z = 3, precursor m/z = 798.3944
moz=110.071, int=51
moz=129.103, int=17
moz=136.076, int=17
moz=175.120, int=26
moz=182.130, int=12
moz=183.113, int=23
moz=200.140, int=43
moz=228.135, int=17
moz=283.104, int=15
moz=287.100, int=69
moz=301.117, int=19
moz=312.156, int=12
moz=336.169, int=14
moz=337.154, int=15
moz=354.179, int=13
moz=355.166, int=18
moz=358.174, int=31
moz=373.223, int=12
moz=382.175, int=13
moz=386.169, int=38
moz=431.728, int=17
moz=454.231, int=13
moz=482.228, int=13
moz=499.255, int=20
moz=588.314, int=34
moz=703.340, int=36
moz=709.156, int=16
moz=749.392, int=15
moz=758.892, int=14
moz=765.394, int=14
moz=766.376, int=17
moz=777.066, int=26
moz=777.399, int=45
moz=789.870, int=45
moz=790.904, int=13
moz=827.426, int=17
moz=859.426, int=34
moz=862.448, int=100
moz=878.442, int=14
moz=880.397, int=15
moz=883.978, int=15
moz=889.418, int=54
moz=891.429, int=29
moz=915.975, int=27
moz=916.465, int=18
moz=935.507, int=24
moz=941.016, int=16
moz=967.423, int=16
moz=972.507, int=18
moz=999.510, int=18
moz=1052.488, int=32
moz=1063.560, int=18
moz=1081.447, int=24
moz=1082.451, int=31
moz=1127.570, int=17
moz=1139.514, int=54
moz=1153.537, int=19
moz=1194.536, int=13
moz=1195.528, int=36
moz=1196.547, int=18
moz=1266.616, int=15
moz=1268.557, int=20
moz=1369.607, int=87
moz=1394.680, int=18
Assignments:
* 175.120 = y1 +R
* 765.394 = y7
* 862.448 = y8 +P
* 431.728 = y8(2+)
* 999.510 = y9 +H
* 1127.570 = y10 +Q
* 891.429 = y15(2+)
* 287.100 = b3 +DGN
* 386.169 = b4 +V
* 499.255 = b5 +L
* 749.392 = b7 +LH
* 878.442 = b8 +E
* 1153.537 = b10 +M(+15.99)Q
* 1266.616 = b11 +I
* 1394.680 = b12 +Q
* 766.376 = b13(2+) +H
* 935.507 = y9-64
* 859.426 = y15-64(2+)
* 482.228 = b5-17
* 358.174 = a4
* 777.066 = precursor-64(3+)
* 336.169 = internal-HPT
* 110.071 = imm H
* 777.399 = precursor-64(3+) iso1
Best match: DGNVLLHEM(+15.99)QIQHPTASM(+15.99)IAR
Estimated confidence: secure
Other contenders: none
Mods: oxidation on M9 and oxidation on M18
Elemental formula: C100H165N31O33S2
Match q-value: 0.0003
Residues the ladder does not order: D1-N3, M9-Q10, T15-A20

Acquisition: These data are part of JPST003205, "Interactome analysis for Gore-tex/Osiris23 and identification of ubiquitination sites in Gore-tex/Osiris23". Species sampled: Drosophila melanogaster. The study asks how the ER protein Gore-tex/Osiris23 (Gox) drives nanopore formation in Drosophila olfactory hair cuticle through ER-phagy and endocytosis. Affinity purification mass spectrometry of tagged Gox expressed in S2 cells was used to find interacting proteins, and a PTM analysis mapped Gox ubiquitination sites. Recorded for this sample: strain: Schneider 2 (S2) cells; material: cultured cells; medium: Sf-900II serum-free medium. The proteins underwent trypsin digestion.